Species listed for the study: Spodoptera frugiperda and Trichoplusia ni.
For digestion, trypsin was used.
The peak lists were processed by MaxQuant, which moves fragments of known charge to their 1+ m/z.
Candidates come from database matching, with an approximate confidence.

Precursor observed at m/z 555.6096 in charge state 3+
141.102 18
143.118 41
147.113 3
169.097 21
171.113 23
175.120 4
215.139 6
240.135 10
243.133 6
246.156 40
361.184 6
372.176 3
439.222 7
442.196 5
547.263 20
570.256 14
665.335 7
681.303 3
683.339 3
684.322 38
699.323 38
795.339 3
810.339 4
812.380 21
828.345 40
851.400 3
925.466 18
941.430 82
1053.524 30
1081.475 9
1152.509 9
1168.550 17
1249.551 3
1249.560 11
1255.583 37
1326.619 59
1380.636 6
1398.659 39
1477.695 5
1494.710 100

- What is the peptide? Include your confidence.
  * VAPAASDGALQHWDAR [almost certain]

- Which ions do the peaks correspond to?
  1494.710 (y14), 1326.619 (y12), 143.118 (a2), 246.156 (y2), 684.322 (y5), 1255.583 (y11), 1053.524 (y9), 171.113 (b2), 169.097 (int AP), 812.380 (y6), 547.263 (y4), 141.102 (int AP-CO), 925.466 (y7), 1168.550 (y10), 240.135 (int APA), 361.184 (y3), 1380.636 (y13-NH3), 1477.695 (y14-NH3), 442.196 (int PAASD), 175.120 (y1)

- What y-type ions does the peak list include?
  y1, y2, y3, y4, y5, y6, y7, y9, y10, y11, y12 and y14.

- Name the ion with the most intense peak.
  Ion y14 is the peak at m/z 1494.710: the last 14 residues (PAASDGALQHWDAR), charge 1+.

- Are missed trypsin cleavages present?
  None were missed.

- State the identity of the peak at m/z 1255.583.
  That peak, m/z 1255.583, is y11: the last 11 residues (SDGALQHWDAR), charge 1+.